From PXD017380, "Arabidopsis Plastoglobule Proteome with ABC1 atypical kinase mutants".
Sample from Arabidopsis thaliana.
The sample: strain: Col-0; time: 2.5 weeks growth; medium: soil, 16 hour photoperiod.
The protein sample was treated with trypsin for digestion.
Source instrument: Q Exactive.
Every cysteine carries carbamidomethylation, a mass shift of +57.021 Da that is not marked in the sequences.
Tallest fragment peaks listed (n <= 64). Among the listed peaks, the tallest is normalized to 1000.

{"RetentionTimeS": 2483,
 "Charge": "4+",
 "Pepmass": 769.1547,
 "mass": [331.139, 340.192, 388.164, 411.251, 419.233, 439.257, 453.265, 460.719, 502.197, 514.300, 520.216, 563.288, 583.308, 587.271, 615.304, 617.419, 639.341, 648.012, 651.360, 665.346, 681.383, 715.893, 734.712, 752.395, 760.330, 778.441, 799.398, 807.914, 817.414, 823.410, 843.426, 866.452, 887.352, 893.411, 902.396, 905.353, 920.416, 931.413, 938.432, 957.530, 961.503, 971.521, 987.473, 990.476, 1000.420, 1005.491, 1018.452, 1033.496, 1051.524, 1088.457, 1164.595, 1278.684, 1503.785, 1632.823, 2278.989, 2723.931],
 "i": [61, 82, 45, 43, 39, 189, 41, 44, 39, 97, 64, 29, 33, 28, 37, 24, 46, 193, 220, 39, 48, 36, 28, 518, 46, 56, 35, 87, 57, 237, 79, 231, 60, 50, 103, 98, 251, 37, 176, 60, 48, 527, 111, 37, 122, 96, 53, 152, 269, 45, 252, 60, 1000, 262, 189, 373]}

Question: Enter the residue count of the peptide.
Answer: A total of 28 residues.

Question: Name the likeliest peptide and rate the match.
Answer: YAAISQDNGLVPIVEPEILLDGDHPIER
P(correct): 99%

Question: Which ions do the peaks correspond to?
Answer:
- b(4)+, 419.233
- PIVE internal, 439.257
- y(8)-H2O++, 460.719
- y(4)+, 514.300
- y(11)++, 639.341
- y(17)+++, 648.012
- y(5)+, 651.360
- PEILLD internal, 681.383
- y(13)++, 752.395
- y(14)-H2O++, 807.914
- y(7)+, 823.410
- y(15)++, 866.452
- b(9)-H2O+, 902.396
- b(9)+, 920.416
- y(8)+, 938.432
- y(17)++, 971.521
- b(10)+, 1033.496
- y(9)+, 1051.524
- y(10)+, 1164.595
- y(13)+, 1503.785
- y(14)+, 1632.823

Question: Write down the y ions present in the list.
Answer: y4, y5, y7, y8, y9, y10, y11, y13, y14, y15 and y17.

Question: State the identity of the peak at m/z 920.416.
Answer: Identity of m/z 920.416: b(9)+ - the first 9 residues (YAAISQDNG), charge 1+.

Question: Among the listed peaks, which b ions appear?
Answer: b4, b9 and b10.